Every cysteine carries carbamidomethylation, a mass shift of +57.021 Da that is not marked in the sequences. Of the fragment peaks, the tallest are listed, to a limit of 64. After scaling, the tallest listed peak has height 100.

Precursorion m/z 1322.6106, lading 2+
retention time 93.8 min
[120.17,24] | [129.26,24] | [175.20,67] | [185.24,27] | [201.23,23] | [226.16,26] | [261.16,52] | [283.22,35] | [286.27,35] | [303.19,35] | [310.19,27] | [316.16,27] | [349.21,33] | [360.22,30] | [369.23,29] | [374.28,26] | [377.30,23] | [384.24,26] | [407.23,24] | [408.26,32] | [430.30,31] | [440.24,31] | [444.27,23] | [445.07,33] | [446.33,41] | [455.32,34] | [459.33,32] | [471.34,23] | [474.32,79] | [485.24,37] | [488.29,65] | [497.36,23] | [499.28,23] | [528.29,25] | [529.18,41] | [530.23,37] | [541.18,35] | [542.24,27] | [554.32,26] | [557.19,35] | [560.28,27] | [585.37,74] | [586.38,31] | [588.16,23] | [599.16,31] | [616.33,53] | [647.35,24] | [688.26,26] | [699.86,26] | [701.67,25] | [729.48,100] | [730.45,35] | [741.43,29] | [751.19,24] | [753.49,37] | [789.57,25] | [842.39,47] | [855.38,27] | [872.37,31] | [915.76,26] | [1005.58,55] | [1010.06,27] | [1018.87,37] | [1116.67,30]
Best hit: MEFSNPFDNPQGQFYILQNAQR (confidence 99%)
Monoisotopic mass: 2643.2176 Da
Matched intensity: 29%
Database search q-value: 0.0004
Residues whose order the peaks leave open: M1-E2, S4-F14
Peak annotations: 120.17 -> Imm-F; 175.20 -> y1; 261.16 -> b2; 303.19 -> y2; 374.28 -> y3; 408.26 -> b3; 471.34 -> y4-17; 488.29 -> y4; 616.33 -> y5; 688.26 -> b6-18; 729.48 -> y6; 730.45 -> y6 iso1; 842.39 -> y7; 1005.58 -> y8

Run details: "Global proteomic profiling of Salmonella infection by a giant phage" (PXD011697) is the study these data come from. Recorded for this sample: organism: Salmonella enterica serovar Typhimurium; material: cells; medium: M9CA medium with glucose. Enzyme: trypsin. Recorded on Orbitrap Fusion Lumos. MS2 resolution: low (0.5 m/z tolerance).